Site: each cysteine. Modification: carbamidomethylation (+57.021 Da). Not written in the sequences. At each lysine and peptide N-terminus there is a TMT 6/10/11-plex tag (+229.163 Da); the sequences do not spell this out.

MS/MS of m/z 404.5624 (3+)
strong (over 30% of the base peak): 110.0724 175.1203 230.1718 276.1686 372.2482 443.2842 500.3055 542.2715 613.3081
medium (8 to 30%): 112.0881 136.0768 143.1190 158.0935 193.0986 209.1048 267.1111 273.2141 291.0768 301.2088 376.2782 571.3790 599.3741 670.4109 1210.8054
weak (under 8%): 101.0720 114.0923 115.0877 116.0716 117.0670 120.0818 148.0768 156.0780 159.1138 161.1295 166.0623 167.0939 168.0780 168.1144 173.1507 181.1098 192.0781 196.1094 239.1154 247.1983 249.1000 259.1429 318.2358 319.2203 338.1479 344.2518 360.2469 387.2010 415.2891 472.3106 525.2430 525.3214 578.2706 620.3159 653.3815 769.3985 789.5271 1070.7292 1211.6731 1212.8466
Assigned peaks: {"175.1203": "y1 +R", "276.1686": "y2 +T", "542.2715": "y4 +HE", "613.3081": "y5 +A", "769.3985": "y7 +GV", "301.2088": "b1 +A", "372.2482": "b2 +A", "443.2842": "b3 +A", "500.3055": "b4 +G", "599.3741": "b5 +V", "670.4109": "b6 +A", "158.0935": "y1-NH3", "259.1429": "y2-NH3", "387.2010": "y3-H2O", "525.2430": "y4-NH3", "273.2141": "a1", "344.2518": "a2", "415.2891": "a3", "472.3106": "a4", "571.3790": "a5", "1211.6731": "precursor", "181.1098": "internal AH-CO", "209.1048": "internal AH", "239.1154": "internal HE-CO", "249.1000": "internal HE-H2O", "267.1111": "internal HE", "338.1479": "internal AHE", "110.0724": "H immonium", "112.0881": "R-NH3 immonium", "230.1718": "tag ion"}
ID: AAAGVAHETR (confidence 99%)
Mods: only the fixed ones
Explained intensity: 77%
Precursor neutral mass: 1210.665 Da

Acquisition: Sampled organism(s): Cupriavidus necator H16. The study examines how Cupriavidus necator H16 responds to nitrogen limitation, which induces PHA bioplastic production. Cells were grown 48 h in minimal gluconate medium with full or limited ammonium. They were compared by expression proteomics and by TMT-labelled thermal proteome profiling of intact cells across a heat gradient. Sample conditions: strain: H16; material: cells. The protease used was trypsin. Acquisition instrument: Q Exactive. Where isotope peaks gave a fragment's charge, it was converted to its singly charged m/z.